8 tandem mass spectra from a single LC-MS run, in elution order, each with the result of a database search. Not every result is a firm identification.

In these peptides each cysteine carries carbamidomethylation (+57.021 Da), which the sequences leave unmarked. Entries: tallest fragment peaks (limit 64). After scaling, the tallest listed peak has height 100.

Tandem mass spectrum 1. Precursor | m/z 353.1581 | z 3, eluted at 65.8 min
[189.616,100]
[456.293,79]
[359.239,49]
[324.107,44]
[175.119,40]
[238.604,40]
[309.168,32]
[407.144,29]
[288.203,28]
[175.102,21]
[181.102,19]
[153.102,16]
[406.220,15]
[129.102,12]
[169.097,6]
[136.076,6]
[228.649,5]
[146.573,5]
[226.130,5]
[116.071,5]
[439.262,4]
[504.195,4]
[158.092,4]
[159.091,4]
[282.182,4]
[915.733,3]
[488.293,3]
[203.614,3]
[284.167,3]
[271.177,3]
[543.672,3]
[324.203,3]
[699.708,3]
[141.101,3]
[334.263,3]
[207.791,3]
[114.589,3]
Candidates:
* S[Phospho]RT[Phospho]PPAIR | 99%
Fragment matches:
* 141.101 = internal PA-CO
* 158.092 = y1-NH3
* 169.097 = internal PA
* 175.119 = y1
* 226.130 = b2-H3PO4
* 228.649 = y4^2
* 271.177 = y2-NH3
* 282.182 = internal PAI
* 288.203 = y2
* 324.107 = b2
* 359.239 = y3
* 407.144 = b3-H3PO4
* 439.262 = y4-NH3
* 456.293 = y4
* 504.195 = b4-H3PO4

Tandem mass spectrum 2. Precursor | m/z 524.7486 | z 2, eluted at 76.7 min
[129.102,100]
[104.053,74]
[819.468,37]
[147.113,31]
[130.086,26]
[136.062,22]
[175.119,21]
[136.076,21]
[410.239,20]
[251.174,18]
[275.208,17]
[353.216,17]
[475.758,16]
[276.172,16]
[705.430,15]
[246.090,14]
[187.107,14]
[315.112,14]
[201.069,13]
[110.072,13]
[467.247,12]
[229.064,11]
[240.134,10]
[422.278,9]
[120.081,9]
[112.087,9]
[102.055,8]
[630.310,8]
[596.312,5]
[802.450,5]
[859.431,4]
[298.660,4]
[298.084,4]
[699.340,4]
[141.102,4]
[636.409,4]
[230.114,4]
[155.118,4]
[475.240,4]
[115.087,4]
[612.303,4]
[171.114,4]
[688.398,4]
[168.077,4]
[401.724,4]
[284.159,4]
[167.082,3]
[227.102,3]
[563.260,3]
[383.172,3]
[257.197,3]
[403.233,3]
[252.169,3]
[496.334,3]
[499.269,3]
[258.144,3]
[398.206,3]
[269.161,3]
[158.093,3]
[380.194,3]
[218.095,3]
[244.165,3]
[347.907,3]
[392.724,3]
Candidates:
* MNS[Phospho]LTFKK | 99%
Fragment matches:
* 104.053 = imm M
* 120.081 = imm F
* 129.102 = y1-H2O
* 130.086 = y1-NH3
* 147.113 = y1
* 218.095 = a2
* 229.064 = b2-NH3
* 246.090 = b2
* 257.197 = y2-H2O
* 275.208 = y2
* 276.172 = internal FK
* 315.112 = b3-H3PO4
* 353.216 = y6-H3PO4^2
* 410.239 = y7-H3PO4^2
* 422.278 = y3
* 475.758 = precursor-H3PO4^2
* 636.409 = y5
* 705.430 = y6-H3PO4
* 819.468 = y7-H3PO4

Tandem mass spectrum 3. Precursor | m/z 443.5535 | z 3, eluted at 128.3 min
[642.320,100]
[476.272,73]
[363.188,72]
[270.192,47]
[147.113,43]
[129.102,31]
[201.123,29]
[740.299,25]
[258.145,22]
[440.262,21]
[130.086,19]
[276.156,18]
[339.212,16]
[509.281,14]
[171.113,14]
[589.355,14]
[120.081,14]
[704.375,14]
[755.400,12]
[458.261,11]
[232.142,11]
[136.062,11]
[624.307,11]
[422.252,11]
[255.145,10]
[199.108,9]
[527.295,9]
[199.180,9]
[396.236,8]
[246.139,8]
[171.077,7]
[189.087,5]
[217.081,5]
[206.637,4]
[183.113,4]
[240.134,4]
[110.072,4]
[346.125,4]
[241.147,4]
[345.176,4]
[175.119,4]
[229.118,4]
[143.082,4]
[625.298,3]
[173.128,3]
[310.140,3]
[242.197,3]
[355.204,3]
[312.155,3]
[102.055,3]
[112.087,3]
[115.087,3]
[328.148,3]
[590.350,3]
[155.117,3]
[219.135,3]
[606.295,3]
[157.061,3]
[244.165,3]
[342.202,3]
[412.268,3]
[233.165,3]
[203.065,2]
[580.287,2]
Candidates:
* RIS[Phospho]TSDILSEK | 80%
* RIST[Phospho]SDILSEK | 10%
* RISTS[Phospho]DILSEK | 5%
The doubt is over which residue is modified.
Fragment matches, assuming the first:
* 102.055 = imm E
* 112.087 = imm R-NH3
* 129.102 = y1-H2O
* 130.086 = y1-NH3
* 147.113 = y1
* 171.077 = internal TS-H2O
* 173.128 = internal LS-CO
* 183.113 = internal LS-H2O
* 189.087 = internal TS
* 201.123 = internal LS
* 203.065 = internal SD
* 217.081 = internal SE
* 229.118 = internal DI
* 242.197 = a2
* 258.145 = y2-H2O
* 270.192 = b2
* 276.156 = y2
* 339.212 = b3-H3PO4
* 342.202 = internal DIL
* 345.176 = y3-H2O
* 363.188 = y3
* 440.262 = b4-H3PO4
* 458.261 = y4-H2O
* 476.272 = y4
* 527.295 = b5-H3PO4
* 589.355 = y5
* 642.320 = b6-H3PO4
* 740.299 = b6
* 755.400 = b7-H3PO4

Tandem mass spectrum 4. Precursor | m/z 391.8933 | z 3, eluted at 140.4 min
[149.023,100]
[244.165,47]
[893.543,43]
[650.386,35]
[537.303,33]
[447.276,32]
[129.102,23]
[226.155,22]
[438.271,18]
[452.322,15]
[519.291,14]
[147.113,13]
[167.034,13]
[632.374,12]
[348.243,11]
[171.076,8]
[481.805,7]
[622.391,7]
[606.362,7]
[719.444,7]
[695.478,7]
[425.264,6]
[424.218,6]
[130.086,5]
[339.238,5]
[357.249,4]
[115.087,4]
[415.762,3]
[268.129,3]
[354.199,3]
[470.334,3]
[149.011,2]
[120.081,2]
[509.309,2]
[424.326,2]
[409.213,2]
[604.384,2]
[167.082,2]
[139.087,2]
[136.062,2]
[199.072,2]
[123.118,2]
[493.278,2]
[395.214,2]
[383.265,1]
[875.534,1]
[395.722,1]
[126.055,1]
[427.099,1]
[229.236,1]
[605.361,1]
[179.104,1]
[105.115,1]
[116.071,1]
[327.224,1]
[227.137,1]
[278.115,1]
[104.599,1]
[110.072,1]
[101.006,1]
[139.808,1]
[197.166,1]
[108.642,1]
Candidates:
* IPS[Phospho]TPKLIPK | 70%
* IPST[Phospho]PKLIPK | 30%
The doubt is over which residue is modified.
Fragment matches, assuming the first:
* 129.102 = y1-H2O
* 130.086 = y1-NH3
* 147.113 = y1
* 226.155 = y2-H2O
* 227.137 = y2-NH3
* 244.165 = y2
* 339.238 = y3-H2O
* 348.243 = y6^2
* 354.199 = y9^3
* 357.249 = y3
* 409.213 = b7^2
* 452.322 = y4-H2O
* 470.334 = y4
* 481.805 = y9-H3PO4^2
* 606.362 = b6-H3PO4
* 695.478 = y6
* 719.444 = b7-H3PO4

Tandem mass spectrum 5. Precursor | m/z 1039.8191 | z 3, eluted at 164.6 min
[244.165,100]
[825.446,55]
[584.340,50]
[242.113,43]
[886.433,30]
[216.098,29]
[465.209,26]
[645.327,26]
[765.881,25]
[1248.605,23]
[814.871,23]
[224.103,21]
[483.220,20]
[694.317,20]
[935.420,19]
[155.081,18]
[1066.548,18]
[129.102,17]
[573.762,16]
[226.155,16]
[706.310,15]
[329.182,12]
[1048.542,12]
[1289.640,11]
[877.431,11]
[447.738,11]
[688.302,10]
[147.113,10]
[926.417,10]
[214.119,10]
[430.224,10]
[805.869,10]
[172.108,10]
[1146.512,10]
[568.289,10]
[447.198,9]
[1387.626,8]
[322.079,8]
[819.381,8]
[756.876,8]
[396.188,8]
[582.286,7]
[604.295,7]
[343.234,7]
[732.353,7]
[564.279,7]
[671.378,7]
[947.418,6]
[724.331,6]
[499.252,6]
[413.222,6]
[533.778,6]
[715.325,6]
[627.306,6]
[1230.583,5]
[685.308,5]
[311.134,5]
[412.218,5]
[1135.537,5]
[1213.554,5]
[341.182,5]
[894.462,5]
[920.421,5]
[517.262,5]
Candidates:
* TNLTSQSSTTNLPGSPGSPGSPGS[Phospho]PGSPGSVPK | 95%
* TNLTSQSSTTNLPGSPGSPGS[Phospho]PGSPGSPGSVPK | 5%
The doubt is over which residue is modified.
Fragment matches, assuming the first:
* 129.102 = y1-H2O
* 147.113 = y1
* 155.081 = internal PG
* 216.098 = b2
* 224.103 = internal PGS-H2O
* 226.155 = y2-H2O
* 242.113 = internal PGS
* 244.165 = y2
* 322.079 = internal PGS[Phospho]
* 329.182 = b3
* 341.182 = internal PGSV
* 343.234 = y3
* 396.188 = internal PGSPG
* 412.218 = b4-H2O
* 413.222 = y9^2
* 430.224 = b4
* 447.738 = y10-H3PO4^2
* 483.220 = internal PGSPGS
* 499.252 = b5-H2O
* 517.262 = b5
* 568.289 = y13-H3PO4^2
* 573.762 = y12^2
* 584.340 = y6
* 627.306 = b6-H2O
* 645.327 = b6
* 671.378 = y7
* 685.308 = y15-H2O^2
* 694.317 = y15^2
* 715.325 = b7-NH3
* 732.353 = b7
* 765.881 = y18-H3PO4^2
* 805.869 = y18-H2O^2
* 814.871 = y18^2
* 819.381 = b8
* 825.446 = y9
* 886.433 = y21-H3PO4^2
* 894.462 = y10-H3PO4
* 920.421 = b9
* 926.417 = y21-H2O^2
* 935.420 = y21^2
* 1048.542 = y12-H3PO4
* 1146.512 = y12
* 1230.583 = b12-H2O
* 1248.605 = b12
* 1289.640 = y15-H3PO4
* 1387.626 = y15

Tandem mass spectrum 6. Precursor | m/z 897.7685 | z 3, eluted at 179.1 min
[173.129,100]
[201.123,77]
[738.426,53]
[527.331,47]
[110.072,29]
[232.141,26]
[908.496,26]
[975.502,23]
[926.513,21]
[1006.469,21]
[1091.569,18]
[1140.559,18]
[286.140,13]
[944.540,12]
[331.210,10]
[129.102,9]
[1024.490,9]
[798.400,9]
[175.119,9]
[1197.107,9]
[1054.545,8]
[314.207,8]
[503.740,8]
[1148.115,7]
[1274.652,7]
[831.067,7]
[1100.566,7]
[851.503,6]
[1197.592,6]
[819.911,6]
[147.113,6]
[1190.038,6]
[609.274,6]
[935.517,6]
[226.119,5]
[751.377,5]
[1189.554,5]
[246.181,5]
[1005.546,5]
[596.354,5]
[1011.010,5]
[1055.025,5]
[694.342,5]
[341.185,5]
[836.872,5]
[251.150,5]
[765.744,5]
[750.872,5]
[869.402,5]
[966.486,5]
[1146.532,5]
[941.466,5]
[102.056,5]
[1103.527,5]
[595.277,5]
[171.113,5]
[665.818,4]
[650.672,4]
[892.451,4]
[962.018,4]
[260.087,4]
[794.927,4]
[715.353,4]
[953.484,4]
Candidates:
* SLLGDSAPTLHLNKGT[Phospho]PSQS[Phospho]PVVGR | 95%
Fragment matches:
* 110.072 = imm H
* 171.113 = internal LG
* 173.129 = a2
* 175.119 = y1
* 201.123 = b2
* 232.141 = y2
* 251.150 = internal LH
* 260.087 = internal GDS
* 286.140 = internal LGD
* 314.207 = b3
* 331.210 = y3
* 503.740 = y9^2
* 527.331 = y5
* 596.354 = y6-H3PO4
* 751.377 = y14-H3PO4^2
* 819.911 = y15-H3PO4^2
* 831.067 = y23^3
* 908.496 = y9-H3PO4
* 975.502 = y18-H3PO4^2
* 1006.469 = y9
* 1024.490 = y18^2
* 1054.545 = y20-H3PO4^2
* 1103.527 = y20^2
* 1140.559 = y22-H3PO4^2
* 1146.532 = y11-H3PO4
* 1189.554 = y22^2
* 1197.107 = y23-H3PO4^2

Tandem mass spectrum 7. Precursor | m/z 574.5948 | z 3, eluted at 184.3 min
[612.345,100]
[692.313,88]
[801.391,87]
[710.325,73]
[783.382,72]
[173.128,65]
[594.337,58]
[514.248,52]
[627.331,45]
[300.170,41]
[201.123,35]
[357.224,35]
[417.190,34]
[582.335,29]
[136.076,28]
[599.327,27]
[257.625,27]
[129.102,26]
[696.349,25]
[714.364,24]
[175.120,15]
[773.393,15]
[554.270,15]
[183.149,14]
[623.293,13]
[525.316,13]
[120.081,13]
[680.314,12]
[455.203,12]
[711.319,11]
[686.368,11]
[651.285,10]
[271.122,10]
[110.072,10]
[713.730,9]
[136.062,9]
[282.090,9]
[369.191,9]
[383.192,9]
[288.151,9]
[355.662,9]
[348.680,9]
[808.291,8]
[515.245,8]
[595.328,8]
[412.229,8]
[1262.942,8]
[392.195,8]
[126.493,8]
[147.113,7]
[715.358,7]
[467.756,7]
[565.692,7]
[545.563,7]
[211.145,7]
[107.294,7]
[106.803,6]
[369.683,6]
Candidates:
* MREPLSSISS[Phospho]VRS[Phospho]I | 85%
* MREPLSSIS[Phospho]SVRS[Phospho]I | 15%
The doubt is over which residue is modified.
Fragment matches, assuming the first:
* 183.149 = internal PL-CO
* 201.123 = y2-H3PO4
* 211.145 = internal PL
* 257.625 = b4^2
* 271.122 = b2-NH3
* 288.151 = b2
* 348.680 = b6-H2O^2
* 355.662 = y6-H3PO4^2
* 357.224 = y3-H3PO4
* 392.195 = b7-H2O^2
* 417.190 = b3
* 455.203 = y3
* 514.248 = b4
* 554.270 = y4
* 623.293 = y5-H3PO4
* 627.331 = b5
* 686.368 = a6
* 696.349 = b6-H2O
* 710.325 = y6-H3PO4
* 714.364 = b6
* 773.393 = a7
* 783.382 = b7-H2O
* 801.391 = b7
* 808.291 = y6

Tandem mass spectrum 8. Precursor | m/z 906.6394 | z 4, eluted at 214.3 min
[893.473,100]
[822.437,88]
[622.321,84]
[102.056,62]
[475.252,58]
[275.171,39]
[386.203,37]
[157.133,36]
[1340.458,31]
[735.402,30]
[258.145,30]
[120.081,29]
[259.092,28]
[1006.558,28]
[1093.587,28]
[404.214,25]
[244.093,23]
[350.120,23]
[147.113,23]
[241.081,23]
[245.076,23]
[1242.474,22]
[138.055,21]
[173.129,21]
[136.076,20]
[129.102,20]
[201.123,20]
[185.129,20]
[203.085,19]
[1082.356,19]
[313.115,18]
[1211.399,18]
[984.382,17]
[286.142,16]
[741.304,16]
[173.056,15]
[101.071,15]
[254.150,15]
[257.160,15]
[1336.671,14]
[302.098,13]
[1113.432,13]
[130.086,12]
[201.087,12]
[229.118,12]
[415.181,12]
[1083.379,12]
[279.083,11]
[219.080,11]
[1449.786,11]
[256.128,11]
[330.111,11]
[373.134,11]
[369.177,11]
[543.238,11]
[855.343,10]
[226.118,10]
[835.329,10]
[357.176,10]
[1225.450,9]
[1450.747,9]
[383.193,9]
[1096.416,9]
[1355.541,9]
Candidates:
* ALGGEDS[Phospho]ENEEELGDEAMM[Oxidation]ALDQSLASLFAEQK | 50%
* ALGGEDS[Phospho]ENEEELGDEAM[Oxidation]MALDQSLASLFAEQK | 50%
The doubt is over which residue is modified.
Fragment matches, assuming the first:
* 101.071 = imm Q
* 102.056 = imm E
* 120.081 = imm F
* 129.102 = y1-H2O
* 130.086 = y1-NH3
* 147.113 = y1
* 157.133 = a2
* 173.056 = internal GD
* 173.129 = internal SL-CO
* 185.129 = b2
* 201.087 = internal EA
* 201.123 = internal SL
* 203.085 = internal AM
* 219.080 = internal M[Oxidation]A
* 229.118 = internal LD
* 241.081 = internal EE-H2O
* 244.093 = internal EN
* 245.076 = internal ED
* 257.160 = y2-H2O
* 258.145 = y2-NH3
* 259.092 = internal EE
* 275.171 = y2
* 279.083 = internal MM[Oxidation]
* 286.142 = internal LGD
* 302.098 = internal GED
* 350.120 = internal AMM[Oxidation]
* 357.176 = internal LDQ
* 373.134 = internal ENE
* 386.203 = y3-H2O
* 404.214 = y3
* 415.181 = internal ELGD
* 475.252 = y4
* 543.238 = b6
* 622.321 = y5
* 735.402 = y6
* 741.304 = b8-H3PO4
* 822.437 = y7
* 855.343 = b9-H3PO4
* 893.473 = y8
* 984.382 = b10-H3PO4
* 1006.558 = y9
* 1082.356 = b10
* 1093.587 = y10
* 1113.432 = b11-H3PO4
* 1211.399 = b11
* 1242.474 = b12-H3PO4
* 1336.671 = y12
* 1340.458 = b12

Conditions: Derived from Homo sapiens. Experimental condition: health: multiple myeloma; strain: AMO-1; extract: phosphopeptide enrichment (Fe3+-IMAC). Cleavage enzyme: trypsin. The instrument in this experiment was Q Exactive Plus; ions were fragmented by HCD.